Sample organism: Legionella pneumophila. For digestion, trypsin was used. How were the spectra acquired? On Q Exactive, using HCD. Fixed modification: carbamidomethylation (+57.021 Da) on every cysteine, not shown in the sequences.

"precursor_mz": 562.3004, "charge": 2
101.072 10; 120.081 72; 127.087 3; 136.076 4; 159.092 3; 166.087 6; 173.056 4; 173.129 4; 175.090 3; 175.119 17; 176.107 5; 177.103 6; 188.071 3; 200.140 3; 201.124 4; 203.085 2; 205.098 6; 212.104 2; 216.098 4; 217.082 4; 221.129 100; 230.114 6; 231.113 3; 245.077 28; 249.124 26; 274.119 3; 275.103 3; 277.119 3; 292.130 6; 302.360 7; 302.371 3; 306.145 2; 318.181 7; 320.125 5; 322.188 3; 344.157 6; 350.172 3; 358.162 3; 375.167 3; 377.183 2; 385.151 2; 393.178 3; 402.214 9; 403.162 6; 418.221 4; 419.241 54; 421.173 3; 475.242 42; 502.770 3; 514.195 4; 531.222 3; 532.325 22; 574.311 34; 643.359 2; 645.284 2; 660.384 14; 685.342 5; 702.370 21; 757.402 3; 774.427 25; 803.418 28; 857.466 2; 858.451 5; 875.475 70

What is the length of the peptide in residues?
The peptide has 9 residues.

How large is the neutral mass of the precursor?
Computed: 1122.586 Da. Method: (m/z − 1.00728) × 2.

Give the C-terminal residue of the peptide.
It is arginine (R).

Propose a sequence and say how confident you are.
#1 TFTNQLPFR | 99%

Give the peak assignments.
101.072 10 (imm Q); 120.081 72 (imm F); 127.087 3 (none); 136.076 4 (none); 159.092 3 (none); 166.087 6 (none); 173.056 4 (none); 173.129 4 (none); 175.090 3 (none); 175.119 17 (y1); 176.107 5 (none); 177.103 6 (none); 188.071 3 (none); 200.140 3 (none); 201.124 4 (none); 203.085 2 (none); 205.098 6 (none); 212.104 2 (none); 216.098 4 (internal TN); 217.082 4 (none); 221.129 100 (a2); 230.114 6 (none); 231.113 3 (b2-H2O); 245.077 28 (none); 249.124 26 (b2); 274.119 3 (none); 275.103 3 (none); 277.119 3 (none); 292.130 6 (none); 302.360 7 (none); 302.371 3 (none); 306.145 2 (none); 318.181 7 (none); 320.125 5 (none); 322.188 3 (y2); 344.157 6 (internal TNQ); 350.172 3 (b3); 358.162 3 (none); 375.167 3 (none); 377.183 2 (none); 385.151 2 (none); 393.178 3 (none); 402.214 9 (y3-NH3); 403.162 6 (none); 418.221 4 (none); 419.241 54 (y3); 421.173 3 (none); 475.242 42 (none); 502.770 3 (y8-H2O 2+); 514.195 4 (none); 531.222 3 (none); 532.325 22 (y4); 574.311 34 (none); 643.359 2 (y5-NH3); 645.284 2 (none); 660.384 14 (y5); 685.342 5 (none); 702.370 21 (none); 757.402 3 (y6-NH3); 774.427 25 (y6); 803.418 28 (none); 857.466 2 (y7-H2O); 858.451 5 (y7-NH3); 875.475 70 (y7)

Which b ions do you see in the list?
b2 and b3.

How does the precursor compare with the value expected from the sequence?
The error is +3.6 ppm, given a calculated m/z of 562.2984.

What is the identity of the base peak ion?
m/z: 221.129 | Ion: a2 | Description: the first 2 residues (TF), charge 1+, minus CO